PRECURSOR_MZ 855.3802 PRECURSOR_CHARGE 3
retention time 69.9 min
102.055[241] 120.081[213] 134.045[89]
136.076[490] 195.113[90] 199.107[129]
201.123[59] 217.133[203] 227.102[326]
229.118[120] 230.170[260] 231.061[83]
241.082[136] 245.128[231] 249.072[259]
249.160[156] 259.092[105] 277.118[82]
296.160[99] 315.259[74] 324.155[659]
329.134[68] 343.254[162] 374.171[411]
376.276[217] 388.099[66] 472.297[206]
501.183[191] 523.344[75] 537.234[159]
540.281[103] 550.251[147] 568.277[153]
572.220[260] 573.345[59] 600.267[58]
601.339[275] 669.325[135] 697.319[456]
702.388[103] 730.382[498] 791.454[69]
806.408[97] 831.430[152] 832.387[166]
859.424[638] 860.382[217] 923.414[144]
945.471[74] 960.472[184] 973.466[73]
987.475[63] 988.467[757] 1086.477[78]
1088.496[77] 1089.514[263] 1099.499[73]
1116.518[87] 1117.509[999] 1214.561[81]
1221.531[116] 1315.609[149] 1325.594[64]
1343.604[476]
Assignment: [+229.1629]-IEEEEQ[+0.9840]EPEPPEPFEYIDD
Conf.: 0.99
Modifications: a TMT 6/10/11-plex tag on the N-terminus and deamidation on Q6
Precursor mass error: -1.1 ppm
Share of listed intensity explained: 81%
Bond coverage: 11 of 18
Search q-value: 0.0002
Precursor neutral mass: 2563.119 Da
Labelled peaks: E immonium at 102.055; F immonium at 120.081; y1 at 134.045; Y immonium at 136.076; internal-PP at 195.113; internal-EP-CO at 199.107; internal-ID-CO at 201.123; internal-PF-CO at 217.133; internal-EP at 227.102; internal-ID at 229.118; intact tag at 230.170; y2-H2O at 231.061; internal-EE-H2O at 241.082; internal-PF at 245.128; y2 at 249.072; internal-EE at 259.092; internal-FE at 277.118; a1 at 315.259; internal-PEP at 324.155; b1 at 343.254; internal-EPF at 374.171; b2 at 472.297; internal-PFEY at 537.234; internal-PEPPE at 550.251; internal-PPEPF at 568.277; a3 at 573.345; internal-PEPFE at 600.267; b3 at 601.339; internal-PPEPFE at 697.319; a4 at 702.388; b4 at 730.382; a5 at 831.430; b5 at 859.424; a6 at 960.472; b6 at 988.467; a7 at 1089.514; b7-H2O at 1099.499; b7 at 1117.509; b8 at 1214.561; y10 at 1221.531; a9 at 1315.609; b9-H2O at 1325.594; b9 at 1343.604

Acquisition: Sample organism: Mus musculus. Experimental condition: strain: C57BL/6J; material: quadriceps muscle; extract: TiO2 phosphopeptide enrichment (acetyl-lysine flow-through); sex: female; mixed groups: young, aged, aged + Corylin, pooled reference. Proteins were subjected to digestion with trypsin. Measurements were performed with Orbitrap Fusion Lumos as the instrument.